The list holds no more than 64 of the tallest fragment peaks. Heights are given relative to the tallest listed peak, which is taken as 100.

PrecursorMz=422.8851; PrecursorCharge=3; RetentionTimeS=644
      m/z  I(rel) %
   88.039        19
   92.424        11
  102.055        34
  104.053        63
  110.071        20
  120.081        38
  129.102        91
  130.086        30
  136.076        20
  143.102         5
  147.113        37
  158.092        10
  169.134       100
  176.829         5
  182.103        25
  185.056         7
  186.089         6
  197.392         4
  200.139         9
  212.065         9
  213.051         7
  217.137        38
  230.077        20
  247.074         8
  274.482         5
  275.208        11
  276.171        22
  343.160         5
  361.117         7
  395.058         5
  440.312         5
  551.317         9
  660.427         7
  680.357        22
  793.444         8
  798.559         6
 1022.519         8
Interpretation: LMDNLEEFKK (firm, 99%)
Molecular formula: C56H91N13O18S | Calculated mass: 1265.6326 Da | Explained intensity: 57% | Bond coverage: 6 of 9 | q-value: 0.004 | Taxon: Helicobacter pylori | Precursor neutral mass: 1265.633 Da | Stretches of unproven order: L1-M2, D3-N4, E7-F8
Peak annotations:
- 147.11: y1
- 275.21: y2
- 551.32: y4
- 680.36: y5
- 793.44: y6
- 1022.52: y8
- 129.10: y1-H2O
- 130.09: y1-NH3
- 217.14: a2
- 343.16: internal DNL
- 361.12: internal MDN
- 88.04: imm. D
- 102.06: imm. E
- 104.05: imm. M
- 120.08: imm. F

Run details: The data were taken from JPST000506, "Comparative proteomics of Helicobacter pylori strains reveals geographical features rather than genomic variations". Sample conditions: organism: Helicobacter pylori. Digestion: trypsin.